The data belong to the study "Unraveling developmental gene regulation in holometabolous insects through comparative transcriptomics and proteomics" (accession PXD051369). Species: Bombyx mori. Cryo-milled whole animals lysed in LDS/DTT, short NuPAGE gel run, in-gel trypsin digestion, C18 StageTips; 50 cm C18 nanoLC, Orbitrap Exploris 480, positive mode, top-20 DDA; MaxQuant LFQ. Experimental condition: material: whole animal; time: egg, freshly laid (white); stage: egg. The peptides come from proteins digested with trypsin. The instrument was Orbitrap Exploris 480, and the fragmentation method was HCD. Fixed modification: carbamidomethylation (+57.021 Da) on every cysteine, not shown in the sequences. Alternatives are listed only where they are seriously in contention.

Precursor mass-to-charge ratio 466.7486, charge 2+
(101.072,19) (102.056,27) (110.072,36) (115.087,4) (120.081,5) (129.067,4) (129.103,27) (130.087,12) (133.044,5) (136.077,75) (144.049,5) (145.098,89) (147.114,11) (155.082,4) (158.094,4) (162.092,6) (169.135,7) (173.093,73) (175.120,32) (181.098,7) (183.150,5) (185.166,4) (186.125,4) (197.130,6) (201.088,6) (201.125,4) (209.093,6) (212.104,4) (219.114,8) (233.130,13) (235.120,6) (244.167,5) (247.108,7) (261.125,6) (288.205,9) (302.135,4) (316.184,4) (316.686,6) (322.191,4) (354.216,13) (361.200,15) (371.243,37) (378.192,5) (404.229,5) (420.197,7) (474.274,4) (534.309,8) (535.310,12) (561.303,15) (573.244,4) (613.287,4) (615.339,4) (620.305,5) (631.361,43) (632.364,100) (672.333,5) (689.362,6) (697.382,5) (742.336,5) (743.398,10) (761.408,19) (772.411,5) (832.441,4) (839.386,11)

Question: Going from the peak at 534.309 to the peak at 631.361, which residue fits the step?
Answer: Gap 97.052: proline (P), residue mass 97.053.

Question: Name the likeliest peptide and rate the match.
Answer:
1) TAEPYPVR	confident, 98%

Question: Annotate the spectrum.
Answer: y1 +R (175.120), y3 +PV (371.243), y4 +Y (534.309), y5 +P (631.361), y5(2+) (316.184), b2 +TA (173.093), b3 +E (302.135), y1-NH3 (158.094), y3-NH3 (354.216), b2-H2O (155.082), a2 (145.098), internal PV-CO (169.135), internal PV (197.130), internal AE (201.088), internal PY-CO (233.130), internal PY (261.125), immonium E (102.056), immonium Y (136.077)